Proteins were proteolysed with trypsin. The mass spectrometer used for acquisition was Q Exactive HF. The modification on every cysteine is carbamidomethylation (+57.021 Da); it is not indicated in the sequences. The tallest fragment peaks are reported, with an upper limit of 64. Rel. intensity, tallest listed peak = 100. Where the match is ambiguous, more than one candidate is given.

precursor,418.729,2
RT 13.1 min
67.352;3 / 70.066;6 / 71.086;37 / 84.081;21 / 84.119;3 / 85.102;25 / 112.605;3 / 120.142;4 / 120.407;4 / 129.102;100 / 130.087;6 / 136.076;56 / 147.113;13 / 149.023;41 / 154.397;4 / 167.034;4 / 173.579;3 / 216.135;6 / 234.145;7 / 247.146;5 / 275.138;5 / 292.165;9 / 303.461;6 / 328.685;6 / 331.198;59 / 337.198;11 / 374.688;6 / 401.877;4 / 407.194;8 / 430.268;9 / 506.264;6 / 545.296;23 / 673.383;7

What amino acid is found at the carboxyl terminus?
K, lysine.

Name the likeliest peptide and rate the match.
YKDVPSK
Match probability: 0.99
Lower-ranked matches: none

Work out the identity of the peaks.
147.113 [y1] | 234.145 [y2] | 331.198 [y3] | 430.268 [y4] | 545.296 [y5] | 673.383 [y6] | 337.198 [y6++] | 292.165 [b2] | 407.194 [b3] | 506.264 [b4] | 129.102 [y1-H2O] | 130.087 [y1-NH3] | 216.135 [y2-H2O] | 328.685 [y6-NH3++] | 275.138 [b2-NH3] | 70.066 [immonium P] | 84.081 [immonium K-NH3] | 136.076 [immonium Y]